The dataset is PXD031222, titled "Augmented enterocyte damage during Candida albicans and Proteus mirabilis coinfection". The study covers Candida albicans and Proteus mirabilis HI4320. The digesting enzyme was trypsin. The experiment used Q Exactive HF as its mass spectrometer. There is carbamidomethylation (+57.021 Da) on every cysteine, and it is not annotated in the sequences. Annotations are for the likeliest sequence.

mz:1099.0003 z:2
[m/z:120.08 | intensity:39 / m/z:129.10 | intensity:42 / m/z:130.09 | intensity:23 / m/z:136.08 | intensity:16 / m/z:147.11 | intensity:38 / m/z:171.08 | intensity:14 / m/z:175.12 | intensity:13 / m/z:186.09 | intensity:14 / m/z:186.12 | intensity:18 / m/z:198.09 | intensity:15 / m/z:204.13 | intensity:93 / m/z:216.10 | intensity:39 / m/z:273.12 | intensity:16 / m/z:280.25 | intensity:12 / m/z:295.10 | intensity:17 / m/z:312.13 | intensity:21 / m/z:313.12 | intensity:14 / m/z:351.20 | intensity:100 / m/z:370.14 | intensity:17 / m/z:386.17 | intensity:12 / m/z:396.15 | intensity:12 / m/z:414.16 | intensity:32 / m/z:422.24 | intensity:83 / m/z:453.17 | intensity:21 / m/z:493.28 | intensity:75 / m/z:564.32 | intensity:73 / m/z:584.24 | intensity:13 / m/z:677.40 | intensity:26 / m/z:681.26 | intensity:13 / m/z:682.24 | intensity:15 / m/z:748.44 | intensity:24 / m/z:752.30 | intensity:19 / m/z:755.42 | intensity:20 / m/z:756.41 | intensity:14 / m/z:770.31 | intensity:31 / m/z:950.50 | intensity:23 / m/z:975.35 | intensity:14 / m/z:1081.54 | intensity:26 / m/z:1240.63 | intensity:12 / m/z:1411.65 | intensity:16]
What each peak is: 120.08 = immonium F | 129.10 = y1-18 | 130.09 = y1-17 | 147.11 = y1 | 186.09 = NA internal | 186.12 = y2-18 | 198.09 = b2-18 | 204.13 = y2 | 216.10 = b2 | 273.12 = NTG internal | 312.13 = b3-18 | 313.12 = b3-17 | 351.20 = y3 | 414.16 = b4-17 | 422.24 = y4 | 493.28 = y5 | 564.32 = y6 | 584.24 = b6-18 | 677.40 = y7 | 748.44 = y8 | 770.31 = b8-17 | 950.50 = y10 | 1081.54 = y11
Proposed sequence: QSNTGNNAGNSAMSDALAAAFGK (99%)
Modified residues: none | Elemental formula: C88H141N29O35S | Calculated monoisotopic mass: 2195.9866 Da | Intensity explained: 77% | Backbone bonds with an ion: 11 of 22 | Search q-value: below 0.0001 | Protein match: Transcription accessory protein (tex, B4EZJ1) | Protein's organism: Proteus mirabilis | Measured neutral mass: 2195.986 Da